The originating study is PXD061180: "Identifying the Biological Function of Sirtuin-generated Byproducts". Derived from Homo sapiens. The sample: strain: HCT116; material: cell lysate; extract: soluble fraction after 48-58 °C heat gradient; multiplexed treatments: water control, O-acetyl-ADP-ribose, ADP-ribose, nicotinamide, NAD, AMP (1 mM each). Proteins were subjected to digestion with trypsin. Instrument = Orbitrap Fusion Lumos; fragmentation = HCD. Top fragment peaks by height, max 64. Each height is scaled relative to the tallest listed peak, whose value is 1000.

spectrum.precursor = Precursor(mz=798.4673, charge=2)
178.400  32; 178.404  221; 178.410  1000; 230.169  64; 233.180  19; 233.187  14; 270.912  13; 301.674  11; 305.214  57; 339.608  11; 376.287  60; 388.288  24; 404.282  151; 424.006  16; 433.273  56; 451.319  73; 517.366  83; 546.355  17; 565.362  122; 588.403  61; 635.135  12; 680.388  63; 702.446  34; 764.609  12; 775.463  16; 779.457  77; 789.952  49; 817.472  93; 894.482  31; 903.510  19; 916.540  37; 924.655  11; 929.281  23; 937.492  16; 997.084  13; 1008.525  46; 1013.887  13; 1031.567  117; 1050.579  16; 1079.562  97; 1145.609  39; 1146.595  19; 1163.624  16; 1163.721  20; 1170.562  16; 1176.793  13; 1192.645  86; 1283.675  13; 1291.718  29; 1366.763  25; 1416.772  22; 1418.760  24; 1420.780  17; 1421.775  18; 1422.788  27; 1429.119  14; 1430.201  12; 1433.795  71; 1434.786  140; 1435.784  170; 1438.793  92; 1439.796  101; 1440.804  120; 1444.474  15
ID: (tmtpro)-VIANDVDNK(tmtpro)
Reliability: 99%
Theoretical neutral mass: 1594.9176 Da; Precursor mass error: +1.6 ppm; Share of listed intensity explained: 34%; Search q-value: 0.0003; Observed mass: 1594.920 Da; Residues the ladder does not order: none
Matched peaks:
m/z 451.319: y1
m/z 565.362: y2
m/z 680.388: y3
m/z 779.457: y4
m/z 894.482: y5
m/z 1008.525: y6
m/z 1079.562: y7
m/z 1192.645: y8
m/z 404.282: b1
m/z 517.366: b2
m/z 588.403: b3
m/z 702.446: b4
m/z 817.472: b5
m/z 916.540: b6
m/z 1031.567: b7
m/z 1145.609: b8
m/z 376.287: a1
m/z 789.952: precursor-NH3^2
m/z 305.214: tag ion